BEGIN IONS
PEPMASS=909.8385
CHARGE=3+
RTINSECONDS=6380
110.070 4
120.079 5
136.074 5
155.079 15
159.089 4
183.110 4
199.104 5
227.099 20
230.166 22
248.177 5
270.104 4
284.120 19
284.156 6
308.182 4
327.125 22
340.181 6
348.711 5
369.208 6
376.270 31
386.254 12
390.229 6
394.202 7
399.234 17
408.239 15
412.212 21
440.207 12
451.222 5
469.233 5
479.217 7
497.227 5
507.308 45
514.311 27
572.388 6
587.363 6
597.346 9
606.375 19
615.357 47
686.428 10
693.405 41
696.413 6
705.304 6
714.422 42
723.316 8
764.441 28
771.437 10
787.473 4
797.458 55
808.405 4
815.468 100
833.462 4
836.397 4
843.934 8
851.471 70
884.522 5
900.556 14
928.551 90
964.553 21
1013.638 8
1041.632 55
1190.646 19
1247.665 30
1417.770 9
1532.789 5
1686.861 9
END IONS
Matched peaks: 155.079 is int PG, 199.104 is int PE-CO, 227.099 is int PE, 230.166 is tag ion, 270.104 is int PGD, 284.120 is int GPE, 327.125 is int PGDG, 340.181 is int PEI, 376.270 is y1, 386.254 is b2, 440.207 is int PGDGI, 497.227 is int PGDGIG, 507.308 is y2, 514.311 is b3, 587.363 is a4, 597.346 is b4-H2O, 606.375 is y3, 615.357 is b4, 686.428 is a5, 693.405 is y4, 696.413 is b5-H2O, 714.422 is b5, 764.441 is y5, 787.473 is a6, 797.458 is b6-H2O, 815.468 is b6, 833.462 is y6-H2O, 843.934 is y15(2+), 851.471 is y6, 900.556 is a7, 928.551 is b7, 964.553 is y7, 1013.638 is a8, 1041.632 is b8, 1190.646 is y9, 1247.665 is y10, 1417.770 is y12, 1532.789 is y13, 1686.861 is y15
Candidate sequences:
- (tmt)-GVQTVTLIPGDGIGPEISASVMK(tmt) (0.99)
Modifications: a TMT 6/10/11-plex tag on the N-terminus and a TMT 6/10/11-plex tag on K23
Formula: C115[13C]8H209N27[15N]2O37S
Matched intensity: 85%
Observed mass: 2726.494 Da
Peptide ends: one end was not made by the enzyme
Stretches of unproven order: G1-V2, P9-G10, G12-I13, P15-E16

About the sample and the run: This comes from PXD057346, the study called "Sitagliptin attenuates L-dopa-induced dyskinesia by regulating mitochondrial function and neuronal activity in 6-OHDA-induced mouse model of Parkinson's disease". Taxonomy: Mus musculus. Conditions of this sample: run type: fraction series; material: striatum; mixed conditions: vehicle + L-dopa and sitagliptin + L-dopa; fraction: fraction 09. The protein sample was treated with trypsin for digestion. Instrument = Orbitrap Exploris 240; fragmentation = HCD.